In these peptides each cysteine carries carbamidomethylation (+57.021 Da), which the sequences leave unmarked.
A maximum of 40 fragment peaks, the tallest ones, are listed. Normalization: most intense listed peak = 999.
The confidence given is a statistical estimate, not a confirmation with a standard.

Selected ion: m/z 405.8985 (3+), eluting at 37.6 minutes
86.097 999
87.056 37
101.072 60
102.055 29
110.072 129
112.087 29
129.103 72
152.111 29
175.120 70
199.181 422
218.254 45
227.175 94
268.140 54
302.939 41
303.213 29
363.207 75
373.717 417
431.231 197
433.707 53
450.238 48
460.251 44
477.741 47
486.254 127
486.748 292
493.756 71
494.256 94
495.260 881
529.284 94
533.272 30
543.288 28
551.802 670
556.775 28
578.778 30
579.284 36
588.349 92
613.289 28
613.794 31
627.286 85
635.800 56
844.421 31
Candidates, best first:
1. ILQDSLGGRTR	0.99
Protein match: Kinesin-like protein KIF11 (KIF11, P52732); Taxon: Homo sapiens; Order not shown by the fragments: S5-T10
Marked peaks:
86.097 999 imm L/I
87.056 37 ?
101.072 60 imm Q
102.055 29 ?
110.072 129 ?
112.087 29 imm R-17
129.103 72 ?
152.111 29 ?
175.120 70 y(1)
199.181 422 a(2)
218.254 45 ?
227.175 94 b(2)
268.140 54 ?
302.939 41 ?
303.213 29 ?
363.207 75 ?
373.717 417 y(7)^2
431.231 197 y(8)^2
433.707 53 ?
450.238 48 ?
460.251 44 ?
477.741 47 ?
486.254 127 y(9)-18^2
486.748 292 y(9)-17^2
493.756 71 ?
494.256 94 ?
495.260 881 y(9)^2
529.284 94 y(5)-17
533.272 30 ?
543.288 28 y(10)-17^2
551.802 670 y(10)^2
556.775 28 ?
578.778 30 ?
579.284 36 ?
588.349 92 ?
613.289 28 ?
613.794 31 ?
627.286 85 ?
635.800 56 ?
844.421 31 y(8)-17

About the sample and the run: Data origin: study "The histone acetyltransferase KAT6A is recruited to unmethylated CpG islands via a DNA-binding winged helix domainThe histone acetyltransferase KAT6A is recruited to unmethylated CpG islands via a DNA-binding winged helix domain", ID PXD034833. The sample derives from Homo sapiens. The protein sample was treated with trypsin for digestion. The instrument was Q Exactive HF, and the fragmentation method was HCD.